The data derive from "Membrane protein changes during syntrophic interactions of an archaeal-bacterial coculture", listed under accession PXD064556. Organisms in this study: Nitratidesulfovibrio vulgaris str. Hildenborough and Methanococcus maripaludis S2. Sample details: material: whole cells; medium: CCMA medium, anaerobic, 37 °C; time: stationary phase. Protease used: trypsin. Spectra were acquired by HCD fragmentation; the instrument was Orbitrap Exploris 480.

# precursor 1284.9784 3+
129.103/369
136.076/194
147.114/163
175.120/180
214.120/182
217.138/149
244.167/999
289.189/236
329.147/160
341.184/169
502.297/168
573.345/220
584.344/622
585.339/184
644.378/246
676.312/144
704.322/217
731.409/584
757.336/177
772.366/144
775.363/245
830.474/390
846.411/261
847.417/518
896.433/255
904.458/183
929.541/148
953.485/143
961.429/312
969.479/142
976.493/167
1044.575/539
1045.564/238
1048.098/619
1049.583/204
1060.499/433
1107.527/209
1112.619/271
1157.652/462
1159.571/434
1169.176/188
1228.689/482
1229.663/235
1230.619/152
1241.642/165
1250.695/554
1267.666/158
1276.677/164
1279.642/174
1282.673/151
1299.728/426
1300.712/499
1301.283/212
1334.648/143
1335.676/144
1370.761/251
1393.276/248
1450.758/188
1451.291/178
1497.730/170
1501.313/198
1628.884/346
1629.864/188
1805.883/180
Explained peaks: 147.114 = y1, 244.167 = y2, 584.344 = y5, 1334.648 = y11, 1497.730 = y12, 896.433 = b9, 1107.527 = b12, 847.417 = b18 2+, 953.485 = b20 2+, 129.103 = y1-H2O, 341.184 = y3-H2O, 217.138 = a2, 136.076 = immonium Y
Proposed sequence: MIGLAESGHPGGSLSAIDIVSSLYYNIMNYDPKDPK, probable, 90%
Calculated monoisotopic mass: 3851.8750 Da | Intensity explained: 23% | Cleavages seen: 9 of 35 | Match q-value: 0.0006 | Protein match: Transketolase, N terminal half (MMP1115, Q6LY76) | Position in protein: 26-61 | Neutral mass: 3851.913 Da